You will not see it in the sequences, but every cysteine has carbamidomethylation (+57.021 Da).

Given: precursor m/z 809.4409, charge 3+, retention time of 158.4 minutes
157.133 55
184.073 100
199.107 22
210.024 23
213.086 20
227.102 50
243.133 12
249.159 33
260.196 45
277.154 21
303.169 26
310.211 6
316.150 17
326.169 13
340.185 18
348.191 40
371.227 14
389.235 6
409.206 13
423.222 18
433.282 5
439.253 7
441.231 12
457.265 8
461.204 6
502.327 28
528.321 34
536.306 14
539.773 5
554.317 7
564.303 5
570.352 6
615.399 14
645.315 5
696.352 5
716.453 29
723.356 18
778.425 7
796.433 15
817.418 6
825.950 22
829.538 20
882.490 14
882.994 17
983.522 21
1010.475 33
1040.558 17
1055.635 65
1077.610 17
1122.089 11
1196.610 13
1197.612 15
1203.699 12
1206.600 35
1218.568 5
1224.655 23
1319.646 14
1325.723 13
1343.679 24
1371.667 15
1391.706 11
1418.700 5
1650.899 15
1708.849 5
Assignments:
  157.133 a2
  199.107 internal PE-CO
  227.102 internal PE
  243.133 internal EI
  249.159 internal LY-CO
  260.196 y2
  277.154 internal LY
  316.150 internal LSD
  326.169 internal DLP
  340.185 internal PEI
  348.191 b3
  371.227 y3-H2O
  389.235 y3
  441.231 internal PEIT
  457.265 internal EITI
  502.327 y4
  528.321 y9++
  554.317 internal PEITI
  615.399 y5
  645.315 b6-H2O
  716.453 y6
  825.950 y14++
  829.538 y7
  882.490 y15++
  882.994 y15++ isotope
  983.522 y17++
  1010.475 b9
  1055.635 y9
  1206.600 b11-H2O
  1343.679 a12
  1371.667 b12
  1650.899 y14
Peptide matches:
1. ALYLSDLPDLTFPEITILEIK plus a sodium ion in place of a proton (+21.982 Da), site not determined (0.90)
Source protein: Apolipoprotein B-100 (apoba, A0A1S3SQ44)
Residues: 2623-2643
Protein's organism: Salmo salar
Neutral mass: 2425.301 Da

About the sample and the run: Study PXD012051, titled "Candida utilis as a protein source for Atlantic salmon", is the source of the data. The sample was taken from Salmo salar. Recorded for this sample: material: blood plasma. Proteins were cut into peptides with trypsin. The data come from Q Exactive.